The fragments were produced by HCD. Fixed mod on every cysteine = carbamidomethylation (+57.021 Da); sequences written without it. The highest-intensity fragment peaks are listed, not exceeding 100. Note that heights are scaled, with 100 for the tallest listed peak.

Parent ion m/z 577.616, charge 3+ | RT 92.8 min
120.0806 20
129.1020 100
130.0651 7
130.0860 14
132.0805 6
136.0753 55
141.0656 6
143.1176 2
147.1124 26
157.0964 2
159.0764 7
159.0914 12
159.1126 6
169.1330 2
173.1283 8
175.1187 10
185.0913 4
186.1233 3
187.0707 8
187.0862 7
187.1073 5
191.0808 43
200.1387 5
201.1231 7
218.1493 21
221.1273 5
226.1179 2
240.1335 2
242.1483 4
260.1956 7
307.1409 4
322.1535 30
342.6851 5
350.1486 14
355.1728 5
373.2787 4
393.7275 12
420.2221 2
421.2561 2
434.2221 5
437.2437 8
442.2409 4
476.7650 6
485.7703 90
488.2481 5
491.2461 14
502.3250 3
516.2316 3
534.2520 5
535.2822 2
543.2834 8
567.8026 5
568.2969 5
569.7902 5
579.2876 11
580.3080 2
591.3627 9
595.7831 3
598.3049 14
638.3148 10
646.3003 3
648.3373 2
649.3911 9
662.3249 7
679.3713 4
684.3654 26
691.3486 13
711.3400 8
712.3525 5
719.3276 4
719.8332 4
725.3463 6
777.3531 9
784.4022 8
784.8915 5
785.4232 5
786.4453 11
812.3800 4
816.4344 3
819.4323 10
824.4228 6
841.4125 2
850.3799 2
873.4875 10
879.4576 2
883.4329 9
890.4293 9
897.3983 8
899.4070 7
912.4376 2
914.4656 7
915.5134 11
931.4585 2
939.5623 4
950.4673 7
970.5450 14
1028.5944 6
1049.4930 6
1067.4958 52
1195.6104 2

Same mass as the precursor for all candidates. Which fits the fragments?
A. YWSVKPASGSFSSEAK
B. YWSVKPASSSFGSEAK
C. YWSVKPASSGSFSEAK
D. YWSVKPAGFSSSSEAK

The answer is B. Matching the b and y ions to the spectrum gives 12 for A, 15 for B, 13 for C and 11 for D.

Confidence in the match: firm
Ion assignments:
| m/z | ion |
|---|---|
| 147.1124 | y1 |
| 218.1493 | y2 |
| 434.2221 | y4 |
| 491.2461 | y5 |
| 638.3148 | y6 |
| 725.3463 | y7 |
| 812.3800 | y8 |
| 899.4070 | y9 |
| 1067.4958 | y11 |
| 534.2520 | y11++ |
| 1195.6104 | y12 |
| 598.3049 | y12++ |
| 691.3486 | y14++ |
| 784.4022 | y15++ |
| 350.1486 | b2 |
| 129.1020 | y1-H2O |
| 130.0860 | y1-NH3 |
| 200.1387 | y2-H2O |
| 201.1231 | y2-NH3 |
| 1049.4930 | y11-H2O |
| 322.1535 | a2 |
| 120.0806 | immonium F |
| 136.0753 | immonium Y |
| 159.0914 | immonium W |